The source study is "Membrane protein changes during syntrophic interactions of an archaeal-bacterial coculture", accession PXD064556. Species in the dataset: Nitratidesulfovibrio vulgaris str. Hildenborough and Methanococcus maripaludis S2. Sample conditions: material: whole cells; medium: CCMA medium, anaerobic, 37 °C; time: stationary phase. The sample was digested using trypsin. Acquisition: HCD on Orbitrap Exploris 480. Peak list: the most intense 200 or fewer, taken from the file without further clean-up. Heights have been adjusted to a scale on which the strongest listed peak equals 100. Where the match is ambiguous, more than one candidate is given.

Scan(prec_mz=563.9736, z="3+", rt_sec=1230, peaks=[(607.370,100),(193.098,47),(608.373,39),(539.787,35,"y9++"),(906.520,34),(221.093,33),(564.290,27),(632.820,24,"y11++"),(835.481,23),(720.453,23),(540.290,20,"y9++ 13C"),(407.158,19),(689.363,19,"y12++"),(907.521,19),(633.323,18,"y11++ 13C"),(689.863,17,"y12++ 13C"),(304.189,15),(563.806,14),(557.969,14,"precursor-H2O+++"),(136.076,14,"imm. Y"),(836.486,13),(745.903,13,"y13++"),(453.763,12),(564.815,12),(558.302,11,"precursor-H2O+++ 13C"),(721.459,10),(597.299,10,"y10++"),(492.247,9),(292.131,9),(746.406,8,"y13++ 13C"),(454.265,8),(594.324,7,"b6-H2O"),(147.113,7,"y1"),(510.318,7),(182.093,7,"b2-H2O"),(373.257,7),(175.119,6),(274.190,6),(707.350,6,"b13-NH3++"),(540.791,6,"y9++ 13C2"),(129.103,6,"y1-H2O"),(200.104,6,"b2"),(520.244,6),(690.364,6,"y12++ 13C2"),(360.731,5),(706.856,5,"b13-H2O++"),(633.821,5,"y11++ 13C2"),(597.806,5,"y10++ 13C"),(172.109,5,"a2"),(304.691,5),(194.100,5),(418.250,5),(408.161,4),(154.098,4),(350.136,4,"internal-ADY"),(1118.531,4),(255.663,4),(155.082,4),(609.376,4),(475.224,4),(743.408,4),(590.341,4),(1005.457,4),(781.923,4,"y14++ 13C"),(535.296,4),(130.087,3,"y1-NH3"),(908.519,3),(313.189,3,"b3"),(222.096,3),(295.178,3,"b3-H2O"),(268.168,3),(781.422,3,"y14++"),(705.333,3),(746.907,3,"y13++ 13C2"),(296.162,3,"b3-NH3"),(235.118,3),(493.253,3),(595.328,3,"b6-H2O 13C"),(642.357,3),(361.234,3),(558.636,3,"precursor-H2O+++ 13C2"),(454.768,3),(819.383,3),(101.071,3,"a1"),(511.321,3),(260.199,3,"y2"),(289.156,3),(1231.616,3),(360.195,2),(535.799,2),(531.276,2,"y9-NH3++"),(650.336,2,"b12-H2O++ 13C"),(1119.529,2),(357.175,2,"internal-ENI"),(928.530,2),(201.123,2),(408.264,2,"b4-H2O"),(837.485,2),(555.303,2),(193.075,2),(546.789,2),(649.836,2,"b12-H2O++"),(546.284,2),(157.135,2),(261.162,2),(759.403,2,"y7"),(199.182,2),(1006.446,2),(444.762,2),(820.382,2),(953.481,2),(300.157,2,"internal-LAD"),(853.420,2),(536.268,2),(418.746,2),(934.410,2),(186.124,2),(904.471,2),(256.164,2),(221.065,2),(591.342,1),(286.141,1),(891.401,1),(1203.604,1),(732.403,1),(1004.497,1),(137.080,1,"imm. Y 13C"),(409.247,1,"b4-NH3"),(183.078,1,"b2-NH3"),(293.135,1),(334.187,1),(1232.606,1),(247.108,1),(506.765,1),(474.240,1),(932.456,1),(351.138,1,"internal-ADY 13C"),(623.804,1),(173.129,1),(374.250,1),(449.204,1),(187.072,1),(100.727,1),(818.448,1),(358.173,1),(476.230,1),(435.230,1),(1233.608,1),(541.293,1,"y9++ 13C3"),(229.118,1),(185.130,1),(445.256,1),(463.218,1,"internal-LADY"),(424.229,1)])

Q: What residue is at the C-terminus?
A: That is lysine (K).

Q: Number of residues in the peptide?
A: Number of residues: 15.

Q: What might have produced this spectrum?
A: QAILADYRAQGENIK
Estimated confidence: secure
Other candidates: none
Likely also present: GYADLPHVVR, charge 2, m/z 563.81; its peaks: y1 175.119, b2 221.093, y2 274.190, b3 292.131, y3 373.257, b4 407.158, y4 510.318, b5 520.244, y5 607.370, y6 720.453, y7 835.481, b8 853.420, y8 906.520